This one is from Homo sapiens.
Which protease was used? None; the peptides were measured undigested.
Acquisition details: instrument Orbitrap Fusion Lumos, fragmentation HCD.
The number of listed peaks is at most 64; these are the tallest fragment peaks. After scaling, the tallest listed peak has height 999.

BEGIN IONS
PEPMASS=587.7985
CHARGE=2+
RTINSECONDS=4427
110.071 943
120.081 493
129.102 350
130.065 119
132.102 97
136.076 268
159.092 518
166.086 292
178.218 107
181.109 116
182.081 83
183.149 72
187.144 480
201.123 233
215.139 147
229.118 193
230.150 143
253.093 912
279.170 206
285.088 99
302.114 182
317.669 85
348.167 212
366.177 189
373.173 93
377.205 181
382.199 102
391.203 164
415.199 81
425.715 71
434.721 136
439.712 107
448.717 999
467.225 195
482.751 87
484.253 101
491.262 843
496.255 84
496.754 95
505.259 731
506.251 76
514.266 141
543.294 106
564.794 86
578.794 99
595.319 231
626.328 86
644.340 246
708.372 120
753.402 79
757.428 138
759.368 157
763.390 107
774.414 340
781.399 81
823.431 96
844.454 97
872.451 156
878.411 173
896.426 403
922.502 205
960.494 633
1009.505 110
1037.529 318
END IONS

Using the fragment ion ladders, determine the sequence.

The precursor sits at m/z 587.7985 with charge 2+, so the neutral mass is 1173.582 Da.

y series (read from the C-terminus; start 19.018, water plus a proton):
y1 166.086: +147.068 = F
y2 279.170: +113.084 = L/I
y 708.372: +429.202 = an unresolved gap
y 922.502: +214.130 = a gap that may be L/I + T (this step gives no order)
y 1037.529: +115.027 = D
End of the y ladder to MH+: 137.06 = H

Start at 1.007 (a proton) and follow the b series from the N-terminus:
b2 253.093: +252.086 = a gap that may be D + H (this step gives no order)
b3 366.177: +113.084 = L/I
b4 467.225: +101.048 = T
b5 595.319: +128.094 = K
b6 781.399: +186.080 = W
b7 896.426: +115.027 = D
b8 1009.505: +113.079 = L/I
Mass difference, last b ion to MH+ minus H2O: 147.07 = F

The peptide comes out as HDLTKWDLF, calculated mass 1173.582 Da. Caveat: nothing in these steps tells L from I.

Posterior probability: 0.99
Explained peaks:
- b7^2, 448.717
- Imm-H, 110.071
- b2, 253.093
- b8^2, 505.259
- Imm-W, 159.092
- Imm-F, 120.081
- int. LT-CO, 187.144
- b7, 896.426
- y8, 1037.529
- y1, 166.086
- int. DL-CO, 201.123
- b5, 595.319
- b3-H2O, 348.167
- y2, 279.170
- y7, 922.502
- b4, 467.225
- int. DL, 229.118
- b3, 366.177
- int. WD, 302.114
- b7-H2O, 878.411
- b6^2, 391.203
- int. LT, 215.139
- int. TK, 230.150
- y5, 708.372
- b8, 1009.505
- b6-H2O, 763.390
- b7-H2O^2, 439.712
- int. KWDL, 543.294
- b6-H2O^2, 382.199
- p-H2O^2, 578.794
- b8-H2O^2 isotope, 496.754
- b8-H2O^2, 496.255
- int. WDL, 415.199
- b6, 781.399
- a6, 753.402